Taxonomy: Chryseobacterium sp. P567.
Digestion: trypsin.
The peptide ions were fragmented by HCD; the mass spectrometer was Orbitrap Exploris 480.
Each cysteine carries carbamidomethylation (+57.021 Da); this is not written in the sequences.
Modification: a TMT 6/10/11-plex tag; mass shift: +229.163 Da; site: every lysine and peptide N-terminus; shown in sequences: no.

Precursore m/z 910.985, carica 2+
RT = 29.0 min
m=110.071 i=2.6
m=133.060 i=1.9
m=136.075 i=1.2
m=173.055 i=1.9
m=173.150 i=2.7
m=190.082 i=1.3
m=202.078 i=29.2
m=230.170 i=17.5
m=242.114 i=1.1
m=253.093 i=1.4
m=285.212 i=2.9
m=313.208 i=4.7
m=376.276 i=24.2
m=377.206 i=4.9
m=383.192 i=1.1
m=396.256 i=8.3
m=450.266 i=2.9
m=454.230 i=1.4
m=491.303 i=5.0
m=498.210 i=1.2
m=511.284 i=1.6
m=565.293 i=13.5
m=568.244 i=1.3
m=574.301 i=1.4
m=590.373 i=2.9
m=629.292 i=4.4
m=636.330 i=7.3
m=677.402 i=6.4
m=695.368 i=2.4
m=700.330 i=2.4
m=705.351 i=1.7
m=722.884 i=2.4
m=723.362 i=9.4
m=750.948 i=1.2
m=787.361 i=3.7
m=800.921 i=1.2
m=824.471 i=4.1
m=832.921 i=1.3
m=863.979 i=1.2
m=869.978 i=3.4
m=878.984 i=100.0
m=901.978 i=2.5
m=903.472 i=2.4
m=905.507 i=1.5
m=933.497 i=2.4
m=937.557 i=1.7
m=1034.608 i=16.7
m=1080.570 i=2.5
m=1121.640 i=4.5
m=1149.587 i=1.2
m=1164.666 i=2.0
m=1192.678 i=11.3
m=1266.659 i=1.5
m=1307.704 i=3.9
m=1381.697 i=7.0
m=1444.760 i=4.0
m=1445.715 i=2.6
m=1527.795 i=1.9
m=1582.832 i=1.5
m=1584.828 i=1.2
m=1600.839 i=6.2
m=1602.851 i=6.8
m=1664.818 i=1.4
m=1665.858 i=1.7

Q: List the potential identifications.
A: {"M(+15.99)HDASPLFSVDK": "99%"}

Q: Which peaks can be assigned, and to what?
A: 376.276 (y1); 491.303 (y2); 590.373 (y3); 677.402 (y4); 824.471 (y5); 937.557 (y6); 1034.608 (y7); 1121.640 (y8); 1192.678 (y9); 1307.704 (y10); 1444.760 (y11); 722.884 (y11^2); 377.206 (b1); 629.292 (b3); 700.330 (b4); 787.361 (b5); 450.266 (b2-CH4SO); 565.293 (b3-CH4SO); 636.330 (b4-CH4SO); 723.362 (b5-CH4SO); 933.497 (b7-CH4SO); 1080.570 (b8-CH4SO); 1381.697 (b11-CH4SO); 878.984 (parent-CH4SO^2); 901.978 (parent-H2O^2); 110.071 (immonium H); 230.170 (intact tag)

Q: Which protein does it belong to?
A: S9 family peptidase (EU348_11230, A0A411DMX8, Chryseobacterium indologenes), residues 557 to 568.

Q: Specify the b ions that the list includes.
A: b1, b3, b4 and b5.

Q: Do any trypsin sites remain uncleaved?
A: None.